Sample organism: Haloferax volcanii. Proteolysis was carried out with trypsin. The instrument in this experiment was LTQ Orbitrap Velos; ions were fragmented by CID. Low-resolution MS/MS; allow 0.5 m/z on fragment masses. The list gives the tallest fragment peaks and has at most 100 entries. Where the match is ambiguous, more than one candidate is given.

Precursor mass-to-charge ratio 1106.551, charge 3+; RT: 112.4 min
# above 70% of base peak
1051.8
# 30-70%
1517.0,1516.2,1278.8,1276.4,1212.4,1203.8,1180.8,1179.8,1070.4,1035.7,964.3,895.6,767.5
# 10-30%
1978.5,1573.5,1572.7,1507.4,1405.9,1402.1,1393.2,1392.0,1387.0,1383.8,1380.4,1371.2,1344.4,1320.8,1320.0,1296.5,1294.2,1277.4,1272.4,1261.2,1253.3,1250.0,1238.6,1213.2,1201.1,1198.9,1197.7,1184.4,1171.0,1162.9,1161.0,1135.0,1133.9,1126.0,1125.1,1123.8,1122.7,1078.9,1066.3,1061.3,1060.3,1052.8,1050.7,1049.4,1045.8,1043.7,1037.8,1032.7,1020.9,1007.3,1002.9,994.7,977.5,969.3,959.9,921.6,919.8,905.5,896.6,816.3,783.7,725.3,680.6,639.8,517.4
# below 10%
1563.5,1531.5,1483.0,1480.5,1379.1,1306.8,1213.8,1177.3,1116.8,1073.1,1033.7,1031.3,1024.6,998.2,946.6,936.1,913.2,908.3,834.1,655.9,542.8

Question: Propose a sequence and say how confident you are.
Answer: TGAAAAVATDHLAVEDASSMGIVGAGVQSYTQLR
Confidence in the match: near certain, 99%

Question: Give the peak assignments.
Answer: 517.4 y4; 680.6 y5; 767.5 y6; 834.1 y16^2; 895.6 y7; 896.6 y7 13C; 913.2 y18^2; 964.3 b21^2; 994.7 y8; 1020.9 b22^2; 1051.8 y9; 1052.8 y9 13C; 1061.3 b23-H2O^2; 1070.4 b23^2; 1122.7 y10; 1123.8 y10 13C; 1162.9 b26^2; 1179.8 y11; 1180.8 y11 13C; 1212.4 b27^2; 1276.4 b28^2; 1278.8 y12; 1320.0 b29^2; 1392.0 y13; 1393.2 y13 13C; 1516.2 b32^2; 1563.5 b33-H2O^2; 1572.7 b33^2

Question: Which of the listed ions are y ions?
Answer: y4, y5, y6, y7, y8, y9, y10, y11, y12, y13, y16 and y18.

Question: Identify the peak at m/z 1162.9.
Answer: Identity of m/z 1162.9: b26^2 - the first 26 residues (TGAAAAVATDHLAVEDASSMGIVGAG), charge 2+.

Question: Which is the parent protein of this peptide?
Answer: Alanine dehydrogenase (ala, A0A6C0UNH3), residues 117 to 150.

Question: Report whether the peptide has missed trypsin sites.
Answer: Zero missed sites.